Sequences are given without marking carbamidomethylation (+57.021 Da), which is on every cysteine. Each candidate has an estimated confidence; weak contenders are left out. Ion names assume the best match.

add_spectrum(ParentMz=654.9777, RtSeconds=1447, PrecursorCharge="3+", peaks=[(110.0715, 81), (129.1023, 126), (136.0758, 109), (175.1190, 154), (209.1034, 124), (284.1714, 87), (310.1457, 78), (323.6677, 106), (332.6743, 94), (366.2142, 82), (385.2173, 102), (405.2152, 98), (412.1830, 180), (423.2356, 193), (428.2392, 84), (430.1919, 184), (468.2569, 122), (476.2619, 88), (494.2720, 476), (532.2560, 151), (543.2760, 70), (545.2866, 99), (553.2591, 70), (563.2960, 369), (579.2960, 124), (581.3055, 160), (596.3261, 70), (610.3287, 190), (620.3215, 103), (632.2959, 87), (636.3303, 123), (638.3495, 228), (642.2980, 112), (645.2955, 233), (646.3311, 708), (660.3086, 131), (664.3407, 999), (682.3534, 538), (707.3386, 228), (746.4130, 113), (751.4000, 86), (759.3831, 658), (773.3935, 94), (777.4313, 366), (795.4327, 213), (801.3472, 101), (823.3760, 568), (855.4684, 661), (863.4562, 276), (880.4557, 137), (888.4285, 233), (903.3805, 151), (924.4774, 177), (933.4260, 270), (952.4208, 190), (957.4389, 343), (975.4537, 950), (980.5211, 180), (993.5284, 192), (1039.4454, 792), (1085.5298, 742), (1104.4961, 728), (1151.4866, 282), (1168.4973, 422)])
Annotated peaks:
- 664.3407: b7-H2O
- 975.4537: y8-CH4SO
- 1039.4454: y8
- 1104.4961: y9-CH4SO
- 759.3831: y6-CH4SO
- 823.3760: y6
- 682.3534: b7
- 494.2720: b5
- 1168.4973: y9
- 563.2960: b6-H2O
- 777.4313: b8-H2O
- 1151.4866: y9-NH3
- 707.3386: b13-H2O++
- 795.4327: b8
- 423.2356: b4
- 952.4208: y7
- 924.4774: b9
- 581.3055: b6
- 532.2560: y4
- 660.3086: y5
- 129.1023: y1-H2O
- 209.1034: b2
- 468.2569: y4-CH4SO
- 642.2980: y5-H2O
- 136.0758: immonium Y
- 385.2173: y3
- 332.6743: b7-H2O++
- 476.2619: b5-H2O
- 284.1714: y2
- 632.2959: y10-H2O++
- 110.0715: immonium H
- 310.1457: b3
Top candidate: HATLASTLESEYQM(+15.99)THK (prob. 99%)
Mods: oxidation on M14; Elemental formula: C83H131N23O30S; Share of listed intensity explained: 60%; Bonds covered: 14 of 16; Source protein: 3-hydroxyisobutyryl-CoA hydrolase (PPAR00522_LOCUS14719, A0A7S0YNW8); Location: 316-332; Order taken from the database: H1-A2, H16-K17

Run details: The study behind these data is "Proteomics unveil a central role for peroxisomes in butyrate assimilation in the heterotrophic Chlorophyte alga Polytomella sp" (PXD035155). Biological source: Polytomella sp. SAG 198.80. Recorded for this sample: strain: SAG 198.80; material: cells; medium: HBP medium with butyrate (1 gC/L); time: exponential growth phase. Cleaved with trypsin. The data come from Q Exactive HF.